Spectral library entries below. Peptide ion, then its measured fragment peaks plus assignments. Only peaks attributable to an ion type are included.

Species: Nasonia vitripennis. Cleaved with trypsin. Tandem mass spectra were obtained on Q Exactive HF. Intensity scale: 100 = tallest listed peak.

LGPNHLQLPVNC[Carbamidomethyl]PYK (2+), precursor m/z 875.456
```text
"129.10","20" <y1-18>
"133.04","9" <C(cam) immonium>
"136.08","9" <Y immonium>
"147.11","15" <y1>
"212.10","12" <int PN>
"374.15","11" <int VNC[Carbamidomethyl]>
"407.23","56" <y3>
"491.27","16" <a5>
"519.27","33" <b5>
"567.26","21" <y4>
"604.36","17" <a6>
"632.35","38" <b6>
"681.30","21" <y5>
"684.86","12" <y11^2+>
"743.38","13" <b7-17>
"760.41","32" <b7>
"790.41","26" <y13^2+>
"818.92","24" <y14^2+>
"856.47","13" <b8-17>
"866.45","10" <prec-18^2+>
"866.95","33" <prec-17^2+>
"873.49","63" <b8>
"877.42","100" <y7>
"990.51","36" <y8>
"1069.61","10" <b10>
"1101.54","22" <y9-17>
"1118.56","39" <y9>
"1183.66","10" <b11>
"1231.65","34" <y10>
"1343.68","17" <b12>
"1368.71","10" <y11>
```
Probability correct: 99%